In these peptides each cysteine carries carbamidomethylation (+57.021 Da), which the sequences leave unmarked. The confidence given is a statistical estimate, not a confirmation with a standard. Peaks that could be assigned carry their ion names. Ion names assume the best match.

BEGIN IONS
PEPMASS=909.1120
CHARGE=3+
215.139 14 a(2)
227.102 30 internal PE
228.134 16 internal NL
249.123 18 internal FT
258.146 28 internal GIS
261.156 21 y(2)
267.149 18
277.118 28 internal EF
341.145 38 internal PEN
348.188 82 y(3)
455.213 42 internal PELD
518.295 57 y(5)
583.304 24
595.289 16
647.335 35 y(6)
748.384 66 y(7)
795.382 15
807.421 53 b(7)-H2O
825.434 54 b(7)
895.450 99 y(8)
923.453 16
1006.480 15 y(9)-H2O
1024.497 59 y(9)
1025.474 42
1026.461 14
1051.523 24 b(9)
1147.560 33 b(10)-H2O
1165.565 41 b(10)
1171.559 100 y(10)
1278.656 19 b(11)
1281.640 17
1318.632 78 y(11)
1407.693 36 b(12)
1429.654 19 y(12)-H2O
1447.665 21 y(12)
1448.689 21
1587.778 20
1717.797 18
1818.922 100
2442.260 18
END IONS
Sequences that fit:
1) EIKPELDPENLEFFEFTEGISNK (near certain, 99%)
Modifications: none; Chemical formula: C124H185N27O42; Calculated monoisotopic mass: 2724.3170 Da; Intensity explained: 77%; Cleavages seen: 13 of 22; From protein: Probable ethanolamine kinase (etnk, A7SK27); Position in protein: 25-47; Species: Nematostella vectensis; Measured neutral mass: 2724.314 Da

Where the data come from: The sample was prepared from Nematostella vectensis. The proteins underwent trypsin digestion. Which instrument? Q Exactive. The peak lists were processed by MaxQuant, which moves fragments of known charge to their 1+ m/z.